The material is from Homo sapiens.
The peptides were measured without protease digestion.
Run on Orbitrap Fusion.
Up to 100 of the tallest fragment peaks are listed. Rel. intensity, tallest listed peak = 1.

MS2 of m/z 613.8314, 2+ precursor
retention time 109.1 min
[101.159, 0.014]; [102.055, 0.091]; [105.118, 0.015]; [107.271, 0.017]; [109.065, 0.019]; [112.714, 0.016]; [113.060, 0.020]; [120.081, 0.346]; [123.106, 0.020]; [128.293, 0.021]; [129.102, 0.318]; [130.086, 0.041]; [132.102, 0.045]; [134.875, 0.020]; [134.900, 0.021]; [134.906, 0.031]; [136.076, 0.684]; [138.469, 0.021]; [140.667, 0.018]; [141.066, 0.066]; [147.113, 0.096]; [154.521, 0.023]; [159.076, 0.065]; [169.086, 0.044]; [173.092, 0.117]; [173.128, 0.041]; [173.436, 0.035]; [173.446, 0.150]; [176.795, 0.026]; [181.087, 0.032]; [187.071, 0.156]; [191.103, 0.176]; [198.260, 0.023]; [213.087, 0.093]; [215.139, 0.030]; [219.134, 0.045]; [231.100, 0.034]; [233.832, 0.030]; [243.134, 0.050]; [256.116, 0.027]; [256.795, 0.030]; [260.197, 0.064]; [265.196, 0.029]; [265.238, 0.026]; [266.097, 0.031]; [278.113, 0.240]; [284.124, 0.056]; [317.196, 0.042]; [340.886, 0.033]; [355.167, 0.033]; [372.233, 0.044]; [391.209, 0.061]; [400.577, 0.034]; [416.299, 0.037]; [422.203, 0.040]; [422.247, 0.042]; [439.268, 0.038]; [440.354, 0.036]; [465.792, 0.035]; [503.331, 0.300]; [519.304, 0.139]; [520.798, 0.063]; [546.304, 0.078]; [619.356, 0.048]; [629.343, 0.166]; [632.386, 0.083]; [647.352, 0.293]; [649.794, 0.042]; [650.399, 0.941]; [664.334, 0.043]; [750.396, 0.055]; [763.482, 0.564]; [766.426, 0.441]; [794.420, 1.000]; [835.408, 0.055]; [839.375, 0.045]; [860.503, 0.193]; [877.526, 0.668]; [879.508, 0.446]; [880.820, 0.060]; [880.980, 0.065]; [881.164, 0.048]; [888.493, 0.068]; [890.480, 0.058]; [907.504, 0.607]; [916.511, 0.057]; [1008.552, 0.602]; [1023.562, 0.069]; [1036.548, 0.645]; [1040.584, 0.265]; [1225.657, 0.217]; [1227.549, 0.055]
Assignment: GEYNLFSRKI, probability 99%
PTMs: none
Chemical formula: C56H87N15O16
Monoisotopic mass: 1225.6455 Da
Source protein: Protein TASOR (TASOR, Q9UK61)
Residues: 1023-1032
Neutral mass: 1225.648 Da
Order taken from the database: G1-E2
Annotation: 132.102 [y1] | 260.197 [y2] | 416.299 [y3] | 503.331 [y4] | 650.399 [y5] | 763.482 [y6] | 877.526 [y7] | 439.268 [y7^2] | 1040.584 [y8] | 520.798 [y8^2] | 187.071 [b2] | 632.386 [y5-H2O] | 860.503 [y7-NH3] | 1023.562 [y8-NH3] | 159.076 [a2] | 372.233 [internal SRK] | 391.209 [internal FSR] | 519.304 [internal FSRK] | 102.055 [imm(E)] | 120.081 [imm(F)] | 136.076 [imm(Y)]